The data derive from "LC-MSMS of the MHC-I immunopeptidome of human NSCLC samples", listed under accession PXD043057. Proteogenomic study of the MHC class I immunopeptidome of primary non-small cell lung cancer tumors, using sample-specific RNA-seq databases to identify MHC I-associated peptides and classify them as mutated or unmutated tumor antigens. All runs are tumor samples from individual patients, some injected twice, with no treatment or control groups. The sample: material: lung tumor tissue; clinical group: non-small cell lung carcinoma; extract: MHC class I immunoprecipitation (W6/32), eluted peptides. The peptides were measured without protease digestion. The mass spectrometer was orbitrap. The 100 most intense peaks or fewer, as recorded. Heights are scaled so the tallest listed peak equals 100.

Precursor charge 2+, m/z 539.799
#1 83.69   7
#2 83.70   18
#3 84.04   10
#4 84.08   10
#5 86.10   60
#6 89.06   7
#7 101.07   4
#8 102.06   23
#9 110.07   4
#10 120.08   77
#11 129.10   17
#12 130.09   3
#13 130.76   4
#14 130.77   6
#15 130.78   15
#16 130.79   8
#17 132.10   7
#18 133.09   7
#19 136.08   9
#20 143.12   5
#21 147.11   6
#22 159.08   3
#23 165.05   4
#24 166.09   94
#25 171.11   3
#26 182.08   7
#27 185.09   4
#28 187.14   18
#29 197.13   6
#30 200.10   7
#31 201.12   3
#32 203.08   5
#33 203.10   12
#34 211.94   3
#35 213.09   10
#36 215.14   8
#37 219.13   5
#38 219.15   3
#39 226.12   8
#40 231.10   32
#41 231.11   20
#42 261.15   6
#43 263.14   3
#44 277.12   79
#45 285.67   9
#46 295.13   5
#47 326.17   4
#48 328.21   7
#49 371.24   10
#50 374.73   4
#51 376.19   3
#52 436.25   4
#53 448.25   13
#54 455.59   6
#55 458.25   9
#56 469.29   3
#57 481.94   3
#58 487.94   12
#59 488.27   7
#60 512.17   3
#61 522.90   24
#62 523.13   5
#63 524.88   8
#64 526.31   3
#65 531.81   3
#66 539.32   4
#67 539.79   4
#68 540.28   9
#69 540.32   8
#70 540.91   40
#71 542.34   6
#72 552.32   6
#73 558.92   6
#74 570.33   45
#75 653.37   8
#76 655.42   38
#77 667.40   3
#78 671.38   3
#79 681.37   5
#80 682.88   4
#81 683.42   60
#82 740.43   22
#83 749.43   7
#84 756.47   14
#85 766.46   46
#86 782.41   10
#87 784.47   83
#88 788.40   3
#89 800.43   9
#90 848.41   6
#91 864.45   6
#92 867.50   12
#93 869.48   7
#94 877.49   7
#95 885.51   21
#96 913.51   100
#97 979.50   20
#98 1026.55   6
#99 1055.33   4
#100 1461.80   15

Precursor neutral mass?
1077.583 Da, i.e. (m/z − 1.00728) × 2.

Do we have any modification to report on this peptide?
No.

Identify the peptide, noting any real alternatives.
  TLRAQLTEF: 0.99

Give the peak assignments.
y1 166.09
y2 295.13
y7 864.45
b2 215.14
b3 371.24
b5 570.33
b5^2 285.67
b6 683.42
b7 784.47
b8 913.51
y2-H2O 277.12
b2-H2O 197.13
b5-H2O 552.32
b7-H2O 766.46
b8-H2O^2 448.25
a2 187.14
a5 542.34
a6 655.42
a7 756.47
a8 885.51
int. AQ 200.10
int. TE-CO 203.10
int. TE-H2O 213.09
int. TE 231.10
int. LRAQ 469.29
imm(E-H2O) 84.04
imm(L/I) 86.10
imm(Q) 101.07
imm(E) 102.06
imm(F) 120.08

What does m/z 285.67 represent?
The annotation at m/z 285.67 is b5^2, which stands for the first 5 residues (TLRAQ), charge 2+.

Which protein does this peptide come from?
Origin recognition complex subunit 2 (ORC2, Q13416), residues 531 to 539.

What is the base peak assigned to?
mz=913.51; ion=b8; description=the first 8 residues (TLRAQLTE), charge 1+